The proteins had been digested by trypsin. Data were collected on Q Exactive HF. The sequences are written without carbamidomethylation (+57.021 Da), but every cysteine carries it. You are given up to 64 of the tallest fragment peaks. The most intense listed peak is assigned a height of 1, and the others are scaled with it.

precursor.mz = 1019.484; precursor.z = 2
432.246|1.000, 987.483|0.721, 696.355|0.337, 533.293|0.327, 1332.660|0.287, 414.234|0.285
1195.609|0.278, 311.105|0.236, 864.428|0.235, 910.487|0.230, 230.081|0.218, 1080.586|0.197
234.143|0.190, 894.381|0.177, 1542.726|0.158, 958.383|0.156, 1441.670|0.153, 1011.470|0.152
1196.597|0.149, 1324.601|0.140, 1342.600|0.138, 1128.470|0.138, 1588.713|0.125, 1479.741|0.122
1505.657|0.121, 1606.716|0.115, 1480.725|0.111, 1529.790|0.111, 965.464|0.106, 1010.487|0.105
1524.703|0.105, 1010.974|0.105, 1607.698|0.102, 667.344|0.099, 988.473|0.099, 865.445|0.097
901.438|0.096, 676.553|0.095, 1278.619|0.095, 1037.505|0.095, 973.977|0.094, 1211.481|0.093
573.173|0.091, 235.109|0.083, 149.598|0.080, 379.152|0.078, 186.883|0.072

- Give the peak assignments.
  234.143,y(2) +SK
432.246,y(4) +PT
533.293,y(5) +T
696.355,y(6) +Y
910.487,y(8) +TI
1080.586,y(10) +GL
1195.609,y(11) +D
1332.660,y(12) +H
1479.741,y(13) +F
864.428,y(15)^2 +TF
311.105,b(2) +YM(ox)
958.383,b(7)
1128.470,b(9) +GL
1342.600,b(11) +TI
1505.657,b(12) +Y
1606.716,b(13) +T
414.234,y(4)-H2O
1324.601,b(11)-H2O
1441.670,b(12)-CH4SO
1542.726,b(13)-CH4SO
1588.713,b(13)-H2O
987.483,precursor-CH4SO^2
1010.487,precursor-H2O^2
1010.974,precursor-NH3^2
1011.470,precursor-NH3^2+i

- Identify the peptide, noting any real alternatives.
  YM(ox)TFFHDGLTIYTPTSK
Estimated probability: 0.99

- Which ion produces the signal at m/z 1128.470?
  The signal at m/z 1128.470 corresponds to b(9), namely the first 9 residues (YMTFFHDGL), charge 1+.